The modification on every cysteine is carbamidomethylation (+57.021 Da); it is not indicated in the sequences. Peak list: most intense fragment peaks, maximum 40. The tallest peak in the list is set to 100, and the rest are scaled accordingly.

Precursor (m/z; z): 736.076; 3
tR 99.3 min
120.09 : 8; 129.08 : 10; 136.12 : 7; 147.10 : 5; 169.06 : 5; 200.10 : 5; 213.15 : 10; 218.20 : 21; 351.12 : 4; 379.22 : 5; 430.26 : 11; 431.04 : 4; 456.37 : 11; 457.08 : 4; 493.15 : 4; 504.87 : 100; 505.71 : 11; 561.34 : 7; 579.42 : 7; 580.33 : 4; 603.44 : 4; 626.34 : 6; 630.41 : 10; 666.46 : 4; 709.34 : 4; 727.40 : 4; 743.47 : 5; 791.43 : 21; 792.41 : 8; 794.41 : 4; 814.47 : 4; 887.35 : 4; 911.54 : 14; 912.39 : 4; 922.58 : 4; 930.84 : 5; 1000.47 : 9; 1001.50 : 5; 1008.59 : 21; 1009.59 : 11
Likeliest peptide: IVVQWTGTDVVPPAISIPDAK
Assignment confidence: 99%
Other contenders: none
Mods: none
Elemental formula: C102H164N24O30
Bond coverage: 12 of 20
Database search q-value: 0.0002
Protein: Beta-N-acetylglucosaminidase (HKX05_08170, A0A7Y7QST1)
Residues: 367-387
Measured neutral mass: 2205.206 Da
Ions assigned:
147.10 → y1
218.20 → y2
430.26 → y4
630.41 → y6
743.47 → y7
814.47 → y8
911.54 → y9
456.37 → y9++
1008.59 → y10
504.87 → y10++
791.43 → y16++
213.15 → b2
626.34 → b5
727.40 → b6
1000.47 → b9
129.08 → y1-H2O
200.10 → y2-H2O
709.34 → b6-H2O
912.39 → y9 isotope
1001.50 → b9 isotope
1009.59 → y10 isotope

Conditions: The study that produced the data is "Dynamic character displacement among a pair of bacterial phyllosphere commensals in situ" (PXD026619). Species in the dataset: Rhizobium sp. Leaf68 and Sphingomonas sp. Leaf257. Protease for the digest: trypsin. Which instrument and fragmentation? Orbitrap Fusion and HCD. MS2 resolution: low (0.5 m/z tolerance).